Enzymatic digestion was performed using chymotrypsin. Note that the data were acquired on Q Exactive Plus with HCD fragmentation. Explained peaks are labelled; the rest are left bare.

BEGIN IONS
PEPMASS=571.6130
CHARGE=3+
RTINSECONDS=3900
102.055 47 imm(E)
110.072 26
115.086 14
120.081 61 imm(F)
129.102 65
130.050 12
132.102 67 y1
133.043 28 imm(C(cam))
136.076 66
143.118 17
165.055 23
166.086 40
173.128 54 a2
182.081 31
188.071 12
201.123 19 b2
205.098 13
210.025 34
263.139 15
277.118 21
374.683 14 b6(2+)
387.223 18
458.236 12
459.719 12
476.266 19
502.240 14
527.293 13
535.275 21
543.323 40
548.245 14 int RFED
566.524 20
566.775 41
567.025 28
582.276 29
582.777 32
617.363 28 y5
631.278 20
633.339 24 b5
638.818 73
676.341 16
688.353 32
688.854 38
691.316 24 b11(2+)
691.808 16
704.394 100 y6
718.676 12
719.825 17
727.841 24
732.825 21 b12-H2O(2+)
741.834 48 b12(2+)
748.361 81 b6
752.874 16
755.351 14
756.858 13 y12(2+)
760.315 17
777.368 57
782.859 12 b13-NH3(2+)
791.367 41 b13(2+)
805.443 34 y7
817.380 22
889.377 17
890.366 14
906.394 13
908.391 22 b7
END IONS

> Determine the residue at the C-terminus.
It is leucine or isoleucine (L/I).

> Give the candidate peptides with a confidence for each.
SIRFEDC(+57.02)TSERTVL, 0.99

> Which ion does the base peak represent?
The identity of the m/z 704.394 peak is y6: the last 6 residues (SERTVL), charge 1+.